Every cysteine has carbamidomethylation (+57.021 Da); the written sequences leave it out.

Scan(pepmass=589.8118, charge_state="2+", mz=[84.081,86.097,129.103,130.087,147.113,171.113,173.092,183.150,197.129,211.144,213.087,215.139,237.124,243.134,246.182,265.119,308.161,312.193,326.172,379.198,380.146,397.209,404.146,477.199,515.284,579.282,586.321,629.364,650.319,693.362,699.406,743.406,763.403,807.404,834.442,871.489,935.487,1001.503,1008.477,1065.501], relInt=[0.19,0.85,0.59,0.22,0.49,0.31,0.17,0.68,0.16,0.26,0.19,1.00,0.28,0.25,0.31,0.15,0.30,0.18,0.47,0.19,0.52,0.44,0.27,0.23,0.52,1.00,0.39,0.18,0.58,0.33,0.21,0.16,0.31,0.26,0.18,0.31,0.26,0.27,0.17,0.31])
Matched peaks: 84.08 immonium K-NH3, 86.10 immonium L/I, 129.10 y1-H2O+, 130.09 y1-NH3+, 147.11 y1+, 586.32 b6+, 650.32 y6+, 699.41 b7+, 763.40 y7+
Likeliest peptide: KTADIGLM[Oxidation]GEK
Confidence: good
Theoretical neutral mass: 1177.6013 Da | Share of listed intensity explained: 27% | Precursor neutral mass: 1177.609 Da | Order not shown by the fragments: K1-D4, M8-E10

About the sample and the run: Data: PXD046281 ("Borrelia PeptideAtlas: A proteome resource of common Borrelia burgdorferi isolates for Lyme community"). Sampled organism(s): Borreliella burgdorferi. Sample details: run type: fraction series; strain: B31-5A4; extract: total proteome, high pH reversed-phase fractionation; fraction: fraction 13.